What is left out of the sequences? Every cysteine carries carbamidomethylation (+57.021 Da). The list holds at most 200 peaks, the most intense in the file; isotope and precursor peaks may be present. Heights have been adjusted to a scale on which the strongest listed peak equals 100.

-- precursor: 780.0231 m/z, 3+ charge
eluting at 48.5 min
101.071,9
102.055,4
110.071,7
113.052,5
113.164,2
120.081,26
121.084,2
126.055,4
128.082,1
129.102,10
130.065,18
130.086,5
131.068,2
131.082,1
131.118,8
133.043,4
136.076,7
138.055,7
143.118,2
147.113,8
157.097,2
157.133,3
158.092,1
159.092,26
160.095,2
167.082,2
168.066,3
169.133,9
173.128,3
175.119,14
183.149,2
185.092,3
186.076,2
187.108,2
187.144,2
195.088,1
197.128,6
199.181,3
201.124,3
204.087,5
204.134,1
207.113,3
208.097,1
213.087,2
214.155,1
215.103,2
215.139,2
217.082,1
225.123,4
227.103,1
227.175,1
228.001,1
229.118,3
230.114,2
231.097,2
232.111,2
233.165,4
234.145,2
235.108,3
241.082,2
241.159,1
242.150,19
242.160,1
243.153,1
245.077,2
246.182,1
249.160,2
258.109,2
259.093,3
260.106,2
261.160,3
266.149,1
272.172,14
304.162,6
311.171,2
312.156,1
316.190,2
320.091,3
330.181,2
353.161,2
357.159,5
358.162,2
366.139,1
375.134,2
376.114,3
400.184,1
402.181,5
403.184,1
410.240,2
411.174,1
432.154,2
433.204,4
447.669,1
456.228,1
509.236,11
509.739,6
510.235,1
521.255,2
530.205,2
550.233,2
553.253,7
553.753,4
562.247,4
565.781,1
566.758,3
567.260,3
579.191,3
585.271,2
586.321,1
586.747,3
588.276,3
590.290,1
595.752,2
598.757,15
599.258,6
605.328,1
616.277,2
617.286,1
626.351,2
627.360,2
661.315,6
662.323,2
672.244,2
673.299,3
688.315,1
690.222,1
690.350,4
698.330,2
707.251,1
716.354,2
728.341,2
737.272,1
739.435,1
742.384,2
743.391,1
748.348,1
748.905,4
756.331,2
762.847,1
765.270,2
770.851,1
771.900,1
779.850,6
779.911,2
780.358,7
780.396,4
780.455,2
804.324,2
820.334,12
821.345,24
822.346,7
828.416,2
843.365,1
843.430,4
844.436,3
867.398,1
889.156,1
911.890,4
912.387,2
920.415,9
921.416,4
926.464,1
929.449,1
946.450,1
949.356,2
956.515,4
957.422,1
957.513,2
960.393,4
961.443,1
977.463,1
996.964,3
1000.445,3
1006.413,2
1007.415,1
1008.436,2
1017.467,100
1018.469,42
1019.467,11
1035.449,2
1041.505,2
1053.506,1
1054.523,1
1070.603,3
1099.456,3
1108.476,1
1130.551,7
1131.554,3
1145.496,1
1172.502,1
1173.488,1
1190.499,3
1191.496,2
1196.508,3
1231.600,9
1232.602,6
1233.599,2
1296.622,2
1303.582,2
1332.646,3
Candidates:
#1 IQCVDGM[Oxidation]WTTLPVCVEEER (almost certain, 99%)
Calculated monoisotopic mass: 2337.0439 Da; Precursor mass error: +1.5 ppm; Intensity explained: 53%; Bond coverage: 16 of 18; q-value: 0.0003; Species: Mus musculus; Measured neutral mass: 2337.047 Da; Residues whose order the peaks leave open: I1-Q2, V4-D5
Annotation: immonium Q 101.071, immonium E 102.055, immonium C(cam) 133.043, y1-17 158.092, immonium W 159.092, immonium W isotope 160.095, int PV-28 169.133, y1 175.119, int VD-28 187.108, int TL-28 187.144, int PV 197.128, int VE-28 201.124, a2 214.155, int VD 215.103, int TL 215.139, b2-17 225.123, int VE 229.118, int EE-28 231.097, int CV-28 232.111, int EE-18 241.082, b2 242.150, b2 isotope 243.153, int EE 259.093, int CV 260.106, y2 304.162, int DGM[Oxidation] 320.091, int PVC 357.159, int VEE 358.162, int CVD 375.134, b3 402.181, b3 isotope 403.184, y6^2 411.174, int CVDG 432.154, y3 433.204, int PVCV 456.228, y8^2 509.236, y8^2 isotope 509.739, y4 562.247, y9^2 565.781, int PVCVE 585.271, b5 616.277, y5 661.315, y5 isotope 662.323, b6 673.299, b7-64 756.331, y6-17 804.324, b7 820.334, y6 821.345, y6 isotope 822.346, y7 920.415, y7 isotope 921.416, y8-17 1000.445, b8 1006.413, b8 isotope 1007.415, y8 1017.467, y8 isotope 1018.469, y8 2nd isotope 1019.467, y9 1130.551, y9 isotope 1131.554, b10-18 1190.499, b10-18 isotope 1191.496, y10 1231.600, y10 isotope 1232.602, y10 2nd isotope 1233.599, b11-18 1303.582, y11 1332.646

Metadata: The sample under study is from Mus musculus. Conditions of this sample: material: blood plasma. The peptides result from digestion with trypsin. Fragmentation technique: HCD.